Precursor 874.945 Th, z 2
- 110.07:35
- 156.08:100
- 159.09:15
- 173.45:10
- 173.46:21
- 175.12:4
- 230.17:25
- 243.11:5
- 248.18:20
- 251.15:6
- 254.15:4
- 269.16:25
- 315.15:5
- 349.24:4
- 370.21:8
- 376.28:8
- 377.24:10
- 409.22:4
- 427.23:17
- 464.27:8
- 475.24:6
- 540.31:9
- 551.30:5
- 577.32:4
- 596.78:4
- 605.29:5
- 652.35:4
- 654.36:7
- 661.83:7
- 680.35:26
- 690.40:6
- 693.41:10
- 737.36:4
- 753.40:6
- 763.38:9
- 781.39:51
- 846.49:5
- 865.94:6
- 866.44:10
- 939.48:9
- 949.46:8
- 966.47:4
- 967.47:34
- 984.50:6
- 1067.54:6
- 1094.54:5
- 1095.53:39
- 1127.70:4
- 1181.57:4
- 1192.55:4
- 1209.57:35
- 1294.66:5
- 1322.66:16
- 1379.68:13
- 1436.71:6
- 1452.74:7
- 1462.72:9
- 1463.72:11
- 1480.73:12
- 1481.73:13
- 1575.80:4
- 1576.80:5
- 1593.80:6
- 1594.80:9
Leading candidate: [TMT6plex]-FSSETWQNLGTLH
Probability correct: 0.99
Elemental formula: C76[13C]4H118N19[15N]O24; Matched intensity: 82%; Cleavages seen: 12 of 12; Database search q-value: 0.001; Protein: Putative protein-lysine deacylase ABHD14B (ABHD14B, Q96IU4); Position in protein: 43-55; Precursor neutral mass: 1747.875 Da; Order not shown by the fragments: none
Peak annotations:
- immonium H, 110.07
- y1, 156.08
- immonium W, 159.09
- tag ion, 230.17
- QN internal, 243.11
- y2-H2O, 251.15
- y2, 269.16
- WQ internal, 315.15
- a1, 349.24
- y3, 370.21
- b1, 377.24
- y4-H2O, 409.22
- y4, 427.23
- b2, 464.27
- y5, 540.31
- b3, 551.30
- a4, 652.35
- y6, 654.36
- b4, 680.35
- a5, 753.40
- b5-H2O, 763.38
- b5, 781.39
- precursor-H2O 2+, 865.94
- precursor-NH3 2+, 866.44
- a6, 939.48
- b6-H2O, 949.46
- b6, 967.47
- a7, 1067.54
- b7, 1095.53
- a8, 1181.57
- b8-NH3, 1192.55
- b8, 1209.57
- a9, 1294.66
- b9, 1322.66
- b10, 1379.68
- a11, 1452.74
- b11-H2O, 1462.72
- b11-H2O 13C, 1463.72
- b11, 1480.73
- b11 13C, 1481.73
- b12-H2O, 1575.80
- b12-NH3, 1576.80
- b12, 1593.80
- b12 13C, 1594.80

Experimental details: The sample was taken from Homo sapiens. The sample: material: sperm from semen; clinical group: normal. Protease: trypsin. Acquisition: HCD on Orbitrap Fusion.